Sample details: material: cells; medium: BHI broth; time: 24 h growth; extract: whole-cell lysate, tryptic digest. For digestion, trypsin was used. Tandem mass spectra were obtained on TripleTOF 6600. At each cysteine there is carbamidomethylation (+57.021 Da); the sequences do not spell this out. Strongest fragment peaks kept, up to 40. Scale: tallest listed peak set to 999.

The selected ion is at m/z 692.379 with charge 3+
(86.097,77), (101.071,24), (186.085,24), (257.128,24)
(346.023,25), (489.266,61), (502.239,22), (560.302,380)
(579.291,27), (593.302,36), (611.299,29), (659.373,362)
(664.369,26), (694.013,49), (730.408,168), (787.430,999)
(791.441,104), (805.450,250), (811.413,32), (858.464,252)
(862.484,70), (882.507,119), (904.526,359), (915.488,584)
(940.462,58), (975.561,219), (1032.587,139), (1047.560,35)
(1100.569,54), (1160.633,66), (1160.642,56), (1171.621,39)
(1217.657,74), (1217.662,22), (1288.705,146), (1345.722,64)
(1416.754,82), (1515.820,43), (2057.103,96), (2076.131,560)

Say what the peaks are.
{"y(9)": 787.43, "y(11)": 915.49, "y(6)": 560.30, "y(7)": 659.37, "b(9)": 904.53, "y(10)": 858.46, "b(8)": 805.45, "b(10)": 975.56, "y(8)": 730.41, "b(14)": 1288.71, "b(11)": 1032.59, "b(16)": 1416.75, "immonium L/I": 86.10, "b(15)": 1345.72, "y(5)": 489.27, "b(12)": 1160.64, "y(13)": 1100.57, "b(17)": 1515.82, "b(6)": 593.30, "immonium Q": 101.07, "b(13)": 1217.66}

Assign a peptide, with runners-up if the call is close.
IGGDIHVLVAGQGAGAVAEAAAK [very strong, 99%]

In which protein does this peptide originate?
Electron transfer flavoprotein subunit alpha (etfA_5, A0A5E6U8S5), residues 28 to 50 (shared; other genes: 19).

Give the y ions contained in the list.
y5, y6, y7, y8, y9, y10, y11 and y13.